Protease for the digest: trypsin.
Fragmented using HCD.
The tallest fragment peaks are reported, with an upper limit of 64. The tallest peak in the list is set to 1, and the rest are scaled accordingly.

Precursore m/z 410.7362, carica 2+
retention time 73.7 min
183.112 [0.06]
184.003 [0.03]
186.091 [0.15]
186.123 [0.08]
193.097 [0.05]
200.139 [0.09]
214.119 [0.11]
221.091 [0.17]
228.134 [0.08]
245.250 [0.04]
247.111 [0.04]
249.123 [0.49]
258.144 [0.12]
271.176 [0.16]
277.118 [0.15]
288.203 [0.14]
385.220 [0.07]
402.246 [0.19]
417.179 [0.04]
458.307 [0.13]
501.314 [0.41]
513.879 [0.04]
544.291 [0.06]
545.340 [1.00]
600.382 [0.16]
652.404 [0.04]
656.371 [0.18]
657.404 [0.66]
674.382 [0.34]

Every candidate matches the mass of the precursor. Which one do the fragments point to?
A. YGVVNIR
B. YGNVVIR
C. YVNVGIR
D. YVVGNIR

Answer: A, YGVVNIR. A count of matched b and y ions gives 6 for A, 4 for B, 2 for C and 3 for D.

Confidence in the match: secure, 99%
Ions assigned:
- 193.097: a2
- 221.091: b2
- 271.176: y2-NH3
- 288.203: y2
- 385.220: y3-NH3
- 402.246: y3
- 501.314: y4
- 600.382: y5
- 657.404: y6